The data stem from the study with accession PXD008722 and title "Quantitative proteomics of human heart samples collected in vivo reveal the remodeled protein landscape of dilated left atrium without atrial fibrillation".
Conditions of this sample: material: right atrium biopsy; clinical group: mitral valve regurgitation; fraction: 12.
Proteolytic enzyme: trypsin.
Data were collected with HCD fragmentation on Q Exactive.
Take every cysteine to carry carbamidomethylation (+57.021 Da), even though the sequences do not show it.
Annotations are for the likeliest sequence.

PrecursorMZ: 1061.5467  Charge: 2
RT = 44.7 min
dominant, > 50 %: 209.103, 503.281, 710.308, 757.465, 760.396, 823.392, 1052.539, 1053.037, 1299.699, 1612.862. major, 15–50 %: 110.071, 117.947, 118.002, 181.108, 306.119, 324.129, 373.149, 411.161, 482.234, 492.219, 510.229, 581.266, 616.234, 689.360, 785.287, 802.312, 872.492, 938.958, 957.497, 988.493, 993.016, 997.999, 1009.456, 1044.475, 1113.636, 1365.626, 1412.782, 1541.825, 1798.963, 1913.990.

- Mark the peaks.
  757.465 = y(6) | 872.492 = y(7) | 1113.636 = y(9) | 1299.699 = y(11) | 1412.782 = y(12) | 1541.825 = y(13) | 1612.862 = y(14) | 1798.963 = y(16) | 1913.990 = y(17) | 957.497 = y(17)++ | 993.016 = y(18)++ | 209.103 = b(2) | 324.129 = b(3) | 411.161 = b(4) | 510.229 = b(5) | 581.266 = b(6) | 710.308 = b(7) | 823.392 = b(8) | 1009.456 = b(10) | 1365.626 = b(13) | 938.958 = b(17)++ | 988.493 = b(18)++ | 306.119 = b(3)-H2O | 492.219 = b(5)-H2O | 181.108 = a(2) | 482.234 = a(5) | 1052.539 = precursor-H2O++ | 1053.037 = precursor-NH3++ | 110.071 = imm(H)

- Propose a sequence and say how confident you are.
  HADSVAELGEQIDNLQRVK (prob. 99%)

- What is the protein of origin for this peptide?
  Myosin-2 (MYH2, Q9UKX2), residues 1202 to 1220; it is shared, with other genes numbering 4.

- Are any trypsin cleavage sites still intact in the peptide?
  It contains 1, located after R17.